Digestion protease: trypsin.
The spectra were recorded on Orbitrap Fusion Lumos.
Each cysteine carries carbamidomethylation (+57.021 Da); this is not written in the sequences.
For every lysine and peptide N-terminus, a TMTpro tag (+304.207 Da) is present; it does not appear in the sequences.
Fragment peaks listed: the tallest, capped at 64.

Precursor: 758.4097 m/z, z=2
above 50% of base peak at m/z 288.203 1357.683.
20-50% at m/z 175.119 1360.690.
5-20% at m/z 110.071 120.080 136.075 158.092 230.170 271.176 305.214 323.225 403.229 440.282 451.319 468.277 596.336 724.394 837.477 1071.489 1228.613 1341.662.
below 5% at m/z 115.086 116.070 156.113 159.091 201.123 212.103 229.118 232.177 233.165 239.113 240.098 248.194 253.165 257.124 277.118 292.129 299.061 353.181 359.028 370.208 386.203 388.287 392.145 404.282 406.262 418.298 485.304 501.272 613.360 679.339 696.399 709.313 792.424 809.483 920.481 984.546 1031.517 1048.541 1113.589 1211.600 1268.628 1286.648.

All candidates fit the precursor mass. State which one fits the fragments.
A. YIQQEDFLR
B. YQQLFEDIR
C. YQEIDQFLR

B - YQQLFEDIR.

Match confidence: very high
Peak assignments: 175.119 y1, 288.203 y2, 403.229 y3, 679.339 y5, 792.424 y6, 920.481 y7, 1048.541 y8, 468.277 b1, 596.336 b2, 724.394 b3, 837.477 b4, 984.546 b5, 1113.589 b6, 1228.613 b7, 158.092 y1-NH3, 271.176 y2-NH3, 386.203 y3-NH3, 1031.517 y8-NH3, 1211.600 b7-NH3, 440.282 a1, 696.399 a3, 809.483 a4, 201.123 internal DI-CO, 229.118 internal DI, 257.124 internal QQ, 277.118 internal FE, 370.208 internal QQL, 392.145 internal FED, 120.080 immonium F, 136.075 immonium Y, 305.214 cleaved tag